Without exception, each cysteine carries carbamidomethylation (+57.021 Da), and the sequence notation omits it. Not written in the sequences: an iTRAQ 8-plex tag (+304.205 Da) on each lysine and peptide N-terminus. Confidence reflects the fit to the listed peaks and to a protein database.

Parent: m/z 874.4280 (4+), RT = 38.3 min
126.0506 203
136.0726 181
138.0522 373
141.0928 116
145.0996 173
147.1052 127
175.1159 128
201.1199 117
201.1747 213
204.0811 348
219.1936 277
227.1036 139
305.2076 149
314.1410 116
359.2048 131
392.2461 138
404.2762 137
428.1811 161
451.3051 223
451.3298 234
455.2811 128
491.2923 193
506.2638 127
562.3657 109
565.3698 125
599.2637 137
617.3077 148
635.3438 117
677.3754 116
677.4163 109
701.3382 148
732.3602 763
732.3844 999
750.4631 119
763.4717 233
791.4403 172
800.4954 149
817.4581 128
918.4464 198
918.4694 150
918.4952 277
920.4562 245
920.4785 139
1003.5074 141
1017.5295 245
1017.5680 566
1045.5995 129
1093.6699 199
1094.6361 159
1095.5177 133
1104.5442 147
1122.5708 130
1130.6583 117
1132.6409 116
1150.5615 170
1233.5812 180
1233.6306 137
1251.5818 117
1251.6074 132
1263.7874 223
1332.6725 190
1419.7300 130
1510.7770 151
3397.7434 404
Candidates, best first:
#1 SVADNETETVSVTVNPESNSIVSVPEFSPR - 90%
Mods: only the fixed ones | Chemical formula: C142[13C]7H240N39[15N]O56 | Theoretical neutral mass: 3493.7367 Da | Precursor error: -15.4 ppm | Share of listed intensity explained: 25% | Order not shown by the fragments: V2-D4, N5-E6, T7-E8, V10-I21, S23-V24, P25-E26, S28-P29
Peak labels: 175.1159: y1 | 359.2048: y3 | 392.2461: b1 | 506.2638: y4 | 617.3077: y5-H2O | 677.3754: b4 | 732.3602: y6 | 918.4694: y8 | 920.4562: b6 | 1003.5074: b7-H2O | 1017.5295: y9 | 1122.5708: y21^2 | 1150.5615: b8 | 1233.5812: b9-H2O | 1251.6074: b9 | 1332.6725: b10-H2O

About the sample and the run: The analysed material came from Arachis hypogaea. Protease for the digest: trypsin. Tandem mass spectra were obtained on TripleTOF 5600.